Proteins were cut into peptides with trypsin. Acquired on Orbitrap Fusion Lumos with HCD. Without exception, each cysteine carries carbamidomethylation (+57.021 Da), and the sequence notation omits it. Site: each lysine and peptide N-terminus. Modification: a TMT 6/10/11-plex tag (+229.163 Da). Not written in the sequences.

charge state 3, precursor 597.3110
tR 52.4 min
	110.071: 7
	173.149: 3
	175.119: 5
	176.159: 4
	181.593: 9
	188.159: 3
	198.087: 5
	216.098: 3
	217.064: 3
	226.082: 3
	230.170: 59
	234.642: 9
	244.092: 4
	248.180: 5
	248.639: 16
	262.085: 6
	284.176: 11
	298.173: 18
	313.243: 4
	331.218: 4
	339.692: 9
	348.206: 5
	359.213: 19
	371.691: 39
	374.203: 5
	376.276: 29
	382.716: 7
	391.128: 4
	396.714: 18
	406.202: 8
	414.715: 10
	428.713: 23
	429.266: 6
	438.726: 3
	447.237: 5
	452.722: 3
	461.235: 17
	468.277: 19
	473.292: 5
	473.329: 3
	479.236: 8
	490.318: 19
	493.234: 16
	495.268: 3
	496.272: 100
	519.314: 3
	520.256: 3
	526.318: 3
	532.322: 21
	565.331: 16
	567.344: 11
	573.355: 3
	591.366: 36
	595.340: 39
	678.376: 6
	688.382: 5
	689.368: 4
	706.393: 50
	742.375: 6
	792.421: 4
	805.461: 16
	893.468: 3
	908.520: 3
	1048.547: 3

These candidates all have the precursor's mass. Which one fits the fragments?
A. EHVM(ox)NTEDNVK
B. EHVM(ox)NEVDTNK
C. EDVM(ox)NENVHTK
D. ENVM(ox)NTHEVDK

B, sequence EHVM(ox)NEVDTNK.

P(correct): 99%
Assignments:
376.276 y(1)
490.318 y(2)
591.366 y(3)
706.393 y(4)
805.461 y(5)
1048.547 y(7)
359.213 b(1)
496.272 b(2)
248.639 b(2)++
595.340 b(3)
298.173 b(3)++
742.375 b(4)
371.691 b(4)++
428.713 b(5)++
493.234 b(6)++
473.292 y(2)-NH3
573.355 y(3)-H2O
688.382 y(4)-H2O
689.368 y(4)-NH3
678.376 b(4)-CH4SO
792.421 b(5)-CH4SO
331.218 a(1)
468.277 a(2)
567.344 a(3)
198.087 TN-H2O internal
216.098 TN internal
226.082 NE-H2O internal
244.092 NE internal
262.085 M(ox)N internal
391.128 M(ox)NE internal
110.071 imm. H
230.170 whole tag